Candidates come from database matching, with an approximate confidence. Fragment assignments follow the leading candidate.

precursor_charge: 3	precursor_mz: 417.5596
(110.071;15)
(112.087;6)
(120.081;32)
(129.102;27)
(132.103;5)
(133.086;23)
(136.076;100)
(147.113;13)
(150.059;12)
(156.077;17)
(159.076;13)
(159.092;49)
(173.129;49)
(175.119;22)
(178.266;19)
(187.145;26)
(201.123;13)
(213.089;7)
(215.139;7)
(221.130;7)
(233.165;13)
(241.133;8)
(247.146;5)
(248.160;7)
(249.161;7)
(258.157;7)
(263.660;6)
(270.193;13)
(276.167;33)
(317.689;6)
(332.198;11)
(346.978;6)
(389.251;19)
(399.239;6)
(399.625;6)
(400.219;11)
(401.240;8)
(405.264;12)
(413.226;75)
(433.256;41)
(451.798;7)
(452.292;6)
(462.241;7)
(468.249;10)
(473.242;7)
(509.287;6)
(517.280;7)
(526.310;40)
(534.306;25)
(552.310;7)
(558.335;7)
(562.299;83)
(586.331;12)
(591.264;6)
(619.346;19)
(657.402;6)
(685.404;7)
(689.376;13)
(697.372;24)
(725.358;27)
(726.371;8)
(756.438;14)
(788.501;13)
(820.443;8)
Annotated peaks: 156.077 y(1), 413.226 y(3), 526.310 y(4), 263.660 y(4)^2, 689.376 y(5), 270.193 b(2), 433.256 b(3), 562.299 b(4), 725.358 b(5), 509.287 y(4)-NH3, 820.443 b(6)-H2O, 405.264 a(3), 534.306 a(4), 697.372 a(5), 187.145 internal IT-CO, 215.139 internal IT, 258.157 internal TR, 110.071 immonium H, 112.087 immonium R-NH3, 136.076 immonium Y
First choice: RLYEYITRH, confident, 99%
Mods: none | Molecular formula: C57H87N17O15 | Calculated monoisotopic mass: 1249.6568 Da | Intensity explained: 49% | Bond coverage: 6 of 8 | Protein's organism: Homo sapiens | Neutral mass: 1249.657 Da | Order not fixed by the main ion series: R1-L2, T7-R8

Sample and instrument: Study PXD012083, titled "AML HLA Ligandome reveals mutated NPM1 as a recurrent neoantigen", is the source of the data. The sample comes from Homo sapiens. The experiment did not involve protease digestion of the sample. Fragmentation was carried out by HCD.